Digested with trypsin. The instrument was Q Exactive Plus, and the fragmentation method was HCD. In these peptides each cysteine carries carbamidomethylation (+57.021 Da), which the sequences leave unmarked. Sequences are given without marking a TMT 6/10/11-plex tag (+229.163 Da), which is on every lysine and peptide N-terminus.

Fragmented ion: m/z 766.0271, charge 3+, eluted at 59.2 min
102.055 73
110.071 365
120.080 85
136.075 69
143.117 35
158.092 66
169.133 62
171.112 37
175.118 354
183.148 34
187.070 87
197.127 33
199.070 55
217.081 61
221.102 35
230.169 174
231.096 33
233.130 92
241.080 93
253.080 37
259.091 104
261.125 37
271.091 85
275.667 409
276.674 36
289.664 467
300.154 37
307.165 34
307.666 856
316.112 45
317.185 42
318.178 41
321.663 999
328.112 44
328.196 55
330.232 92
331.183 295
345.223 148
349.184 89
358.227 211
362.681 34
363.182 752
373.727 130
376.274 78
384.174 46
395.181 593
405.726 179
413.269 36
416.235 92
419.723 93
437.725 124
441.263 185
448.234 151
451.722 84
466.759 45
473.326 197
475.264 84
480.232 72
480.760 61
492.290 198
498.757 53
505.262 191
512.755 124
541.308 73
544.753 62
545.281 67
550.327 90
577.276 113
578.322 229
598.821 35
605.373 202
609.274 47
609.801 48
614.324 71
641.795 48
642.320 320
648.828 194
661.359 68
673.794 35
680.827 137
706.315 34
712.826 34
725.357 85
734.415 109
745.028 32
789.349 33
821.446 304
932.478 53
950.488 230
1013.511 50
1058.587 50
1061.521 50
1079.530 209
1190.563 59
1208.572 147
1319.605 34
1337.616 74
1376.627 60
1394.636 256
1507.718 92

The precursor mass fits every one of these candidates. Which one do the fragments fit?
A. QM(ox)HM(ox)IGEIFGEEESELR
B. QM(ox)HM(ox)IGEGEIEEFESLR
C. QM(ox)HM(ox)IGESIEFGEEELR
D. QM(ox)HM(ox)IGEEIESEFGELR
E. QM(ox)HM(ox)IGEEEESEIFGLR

E fits best. b and y ions with a match: 14 for A, 14 for B, 14 for C, 16 for D and 23 for E.

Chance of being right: 0.99
Annotation:
y_1 175.118
y_3 345.223
y_4 492.290
y_5 605.373
y_6 734.415
y_7 821.446
y_8 950.488
y_9 1079.530
y_10 1208.572
y_11 1337.616
y_12 1394.636
y_13 1507.718
b_1 358.227
b_2 505.262
b_3 642.320
b_3^2+ 321.663
b_4 789.349
b_4^2+ 395.181
b_5^2+ 451.722
b_6^2+ 480.232
b_7^2+ 544.753
b_8^2+ 609.274
b_9^2+ 673.794
y_1-NH3 158.092
y_3-NH3 328.196
y_4-NH3 475.264
y_8-H2O 932.478
y_9-H2O 1061.521
y_10-H2O 1190.563
y_11-H2O 1319.605
y_12-H2O 1376.627
b_2-CH4SO 441.263
b_3-CH4SO 578.322
b_4-CH4SO 725.357
a_1 330.232
a_3 614.324
int. IG-CO 143.117
int. IG 171.112
int. GE 187.070
int. ES-H2O 199.070
int. ES 217.081
int. EE-CO 231.096
int. M(ox)I-CO 233.130
int. EE-H2O 241.080
int. EE 259.091
int. M(ox)I 261.125
int. IGE 300.154
int. GEE 316.112
int. IFG 318.178
Imm-E 102.055
Imm-H 110.071
Imm-F 120.080
cleaved tag 230.169